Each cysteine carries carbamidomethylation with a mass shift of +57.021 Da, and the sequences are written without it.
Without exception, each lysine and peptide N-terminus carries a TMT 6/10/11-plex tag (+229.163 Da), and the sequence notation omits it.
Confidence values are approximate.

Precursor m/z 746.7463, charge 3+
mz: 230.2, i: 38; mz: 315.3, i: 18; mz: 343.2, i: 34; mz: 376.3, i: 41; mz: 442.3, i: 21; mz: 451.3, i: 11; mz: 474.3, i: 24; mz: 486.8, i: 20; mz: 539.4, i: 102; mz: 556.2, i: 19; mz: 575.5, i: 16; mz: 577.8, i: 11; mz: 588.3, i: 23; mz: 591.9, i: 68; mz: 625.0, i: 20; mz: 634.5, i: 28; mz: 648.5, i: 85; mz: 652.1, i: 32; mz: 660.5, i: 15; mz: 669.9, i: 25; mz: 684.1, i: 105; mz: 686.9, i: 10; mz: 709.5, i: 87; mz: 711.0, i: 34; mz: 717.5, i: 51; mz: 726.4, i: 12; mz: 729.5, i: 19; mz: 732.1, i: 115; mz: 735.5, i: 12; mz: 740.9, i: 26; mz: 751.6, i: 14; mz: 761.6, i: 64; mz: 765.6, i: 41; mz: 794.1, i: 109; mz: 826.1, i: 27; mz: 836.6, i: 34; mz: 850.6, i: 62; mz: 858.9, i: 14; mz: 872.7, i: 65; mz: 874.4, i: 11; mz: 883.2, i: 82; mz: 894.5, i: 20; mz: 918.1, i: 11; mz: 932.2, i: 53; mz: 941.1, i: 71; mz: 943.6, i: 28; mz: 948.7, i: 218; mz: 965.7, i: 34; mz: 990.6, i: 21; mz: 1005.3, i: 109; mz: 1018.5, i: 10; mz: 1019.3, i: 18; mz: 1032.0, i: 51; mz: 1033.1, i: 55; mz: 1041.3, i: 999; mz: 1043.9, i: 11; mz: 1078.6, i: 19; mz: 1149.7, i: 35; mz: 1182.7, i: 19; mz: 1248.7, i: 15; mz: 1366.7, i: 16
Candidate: no peptide assigned

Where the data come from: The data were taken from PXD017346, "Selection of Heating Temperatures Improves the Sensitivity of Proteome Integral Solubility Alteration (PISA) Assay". The sample material stems from Homo sapiens. Lysates reduced (TCEP), alkylated (iodoacetamide), SP3 on-bead Lys-C/trypsin digestion, TMT labelling, pooling, high-pH reversed-phase fractionation into 24 fractions; LC-MS/MS with FAIMS on Orbitrap Fusion. Cleavage enzyme: trypsin. Fragmentation by CID; spectra measured on Orbitrap Fusion. Low-resolution MS/MS; allow 0.5 m/z on fragment masses.